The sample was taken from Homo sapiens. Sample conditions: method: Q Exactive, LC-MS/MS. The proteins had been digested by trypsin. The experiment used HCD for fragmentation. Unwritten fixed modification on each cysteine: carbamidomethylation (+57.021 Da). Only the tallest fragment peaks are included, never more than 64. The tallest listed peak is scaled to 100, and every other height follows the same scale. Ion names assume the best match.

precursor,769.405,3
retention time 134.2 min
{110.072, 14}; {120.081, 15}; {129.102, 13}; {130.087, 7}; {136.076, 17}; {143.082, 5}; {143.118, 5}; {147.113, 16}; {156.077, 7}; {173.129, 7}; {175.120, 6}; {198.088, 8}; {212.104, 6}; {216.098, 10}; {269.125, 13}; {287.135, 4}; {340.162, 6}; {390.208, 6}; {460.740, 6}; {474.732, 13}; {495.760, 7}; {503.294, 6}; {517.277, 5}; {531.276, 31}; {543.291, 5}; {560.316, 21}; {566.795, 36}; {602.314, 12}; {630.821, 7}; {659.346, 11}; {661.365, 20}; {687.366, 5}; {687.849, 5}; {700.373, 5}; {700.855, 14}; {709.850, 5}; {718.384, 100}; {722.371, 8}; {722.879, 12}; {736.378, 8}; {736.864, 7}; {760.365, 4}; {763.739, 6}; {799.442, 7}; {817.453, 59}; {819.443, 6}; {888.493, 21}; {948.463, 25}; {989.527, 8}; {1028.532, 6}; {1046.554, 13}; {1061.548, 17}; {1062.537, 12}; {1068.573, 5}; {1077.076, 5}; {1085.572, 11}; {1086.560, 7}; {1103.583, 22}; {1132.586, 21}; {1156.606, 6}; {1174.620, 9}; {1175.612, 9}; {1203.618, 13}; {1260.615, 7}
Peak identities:
- y7, 718.38
- y8, 817.45
- b10^2, 566.80
- b9^2, 531.28
- b8, 948.46
- y12, 1103.58
- y5, 560.32
- b10, 1132.59
- y9, 888.49
- y6, 661.37
- imm Y, 136.08
- b9, 1061.55
- b14-H2O^2, 700.86
- b8^2, 474.73
- b11, 1203.62
- y11, 1046.55
- b11^2, 602.31
- y12-H2O, 1085.57
- int. NT, 216.10
- y13, 1174.62
- b15-H2O^2, 736.38
- int. NT-H2O, 198.09
- b15-NH3^2, 736.86
- b12^2, 630.82
- y8-H2O, 799.44
- y12-NH3, 1086.56
- y13-H2O, 1156.61
- y3, 390.21
- y4, 503.29
- y1, 175.12
- y7-H2O, 700.37
- y5-NH3, 543.29
- b2, 143.08
- int. AGGT, 287.14
Candidates:
1) AAM(ox)PRIYELAAGGTAVGTGLNTR (secure, 99%)
Formula: C98H164N30O32S
Calculated mass: 2305.1849 Da
Protein match: Fumarate hydratase, mitochondrial (FH, P07954)
Protein positions: 264-286
Precursor neutral mass: 2305.193 Da
Order taken from the database: M3-E8, G13-T14, N21-T22